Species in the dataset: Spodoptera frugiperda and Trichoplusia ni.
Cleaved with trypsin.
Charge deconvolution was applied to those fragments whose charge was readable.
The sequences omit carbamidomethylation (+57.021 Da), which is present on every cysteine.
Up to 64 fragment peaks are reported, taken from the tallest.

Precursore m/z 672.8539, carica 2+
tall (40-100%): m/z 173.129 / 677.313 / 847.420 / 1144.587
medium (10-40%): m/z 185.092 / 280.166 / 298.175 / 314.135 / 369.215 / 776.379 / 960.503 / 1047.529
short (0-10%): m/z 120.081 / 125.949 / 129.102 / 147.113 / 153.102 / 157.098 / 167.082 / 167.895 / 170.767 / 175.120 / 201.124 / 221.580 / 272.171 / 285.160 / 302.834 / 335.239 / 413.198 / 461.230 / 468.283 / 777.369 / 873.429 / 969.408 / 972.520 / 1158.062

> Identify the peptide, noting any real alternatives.
SIPSIAVTDENAK, 0.99

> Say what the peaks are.
129.102 is y1-H2O, 147.113 is y1, 157.098 is int(PS-CO), 167.082 is int(PS-H2O), 173.129 is a2, 185.092 is int(PS), 201.124 is b2, 280.166 is b3-H2O, 298.175 is b3, 369.215 is int(PSIA), 461.230 is y4, 468.283 is int(PSIAV), 677.313 is y6, 776.379 is y7, 847.420 is y8, 960.503 is y9, 1047.529 is y10, 1144.587 is y11